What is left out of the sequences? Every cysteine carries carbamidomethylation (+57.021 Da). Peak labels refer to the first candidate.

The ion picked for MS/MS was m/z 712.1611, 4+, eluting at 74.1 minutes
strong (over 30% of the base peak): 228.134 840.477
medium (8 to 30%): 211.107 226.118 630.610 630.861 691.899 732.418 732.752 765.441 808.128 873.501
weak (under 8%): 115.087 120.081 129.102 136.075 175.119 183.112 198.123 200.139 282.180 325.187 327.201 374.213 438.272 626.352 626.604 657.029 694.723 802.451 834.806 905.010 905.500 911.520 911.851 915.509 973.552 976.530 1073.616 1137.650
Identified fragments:
mz,ion
120.081,F immonium
175.119,y1
198.123,int(PQ-CO)
200.139,a2
211.107,b2-NH3
226.118,int(PQ)
228.134,b2
325.187,int(VPQ)
327.201,b3
374.213,y3
438.272,int(PQVL)
630.610,y22(4+)
630.861,y22(4+) isotope
657.029,y17(3+)
691.899,y12(2+)
694.723,y18(3+)
732.418,b13(2+)
765.441,y20(3+)
808.128,y21(3+)
840.477,y22(3+)
873.501,y23(3+)
911.520,y24(3+)
911.851,y24(3+) isotope
973.552,y8
976.530,y17-NH3(2+)
Peptide call: LNVPQVLLPFGREPGRVPFLLEAQR
Match probability: 90%
Mods: none | Precursor mass error: +0.9 ppm | Species: Homo sapiens | Order not shown by the fragments: V6-L7, P9-E13, P14-V17, P18-E22, A23-Q24

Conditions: organism=Homo sapiens. Cleavage enzyme: trypsin. Spectra were acquired by HCD fragmentation.